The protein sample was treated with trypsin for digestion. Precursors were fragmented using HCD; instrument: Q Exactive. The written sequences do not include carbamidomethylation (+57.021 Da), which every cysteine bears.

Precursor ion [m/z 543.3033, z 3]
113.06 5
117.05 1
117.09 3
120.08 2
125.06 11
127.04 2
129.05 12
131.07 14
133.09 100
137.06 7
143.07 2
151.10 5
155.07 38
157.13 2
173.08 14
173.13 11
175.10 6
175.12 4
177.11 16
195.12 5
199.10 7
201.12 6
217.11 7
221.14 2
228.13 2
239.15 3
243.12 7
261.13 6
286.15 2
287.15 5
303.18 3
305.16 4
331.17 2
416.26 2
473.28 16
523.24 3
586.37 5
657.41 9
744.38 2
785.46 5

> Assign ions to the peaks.
175.12 [y1 +R], 303.18 [y3 +GA], 416.26 [y4 +L], 473.28 [y5 +G], 586.37 [y6 +I], 657.41 [y7 +A], 785.46 [y8 +Q], 201.12 [b2 +SL], 744.38 [b7], 286.15 [y3-NH3], 173.13 [a2]

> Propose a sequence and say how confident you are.
SLLAETEVQAIGLGAR 0.99

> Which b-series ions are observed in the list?
b2 and b7.

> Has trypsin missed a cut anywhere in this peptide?
The peptide contains none.

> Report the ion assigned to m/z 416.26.
The ion at m/z 416.26 is y4, corresponding to the last 4 residues (LGAR), charge 1+.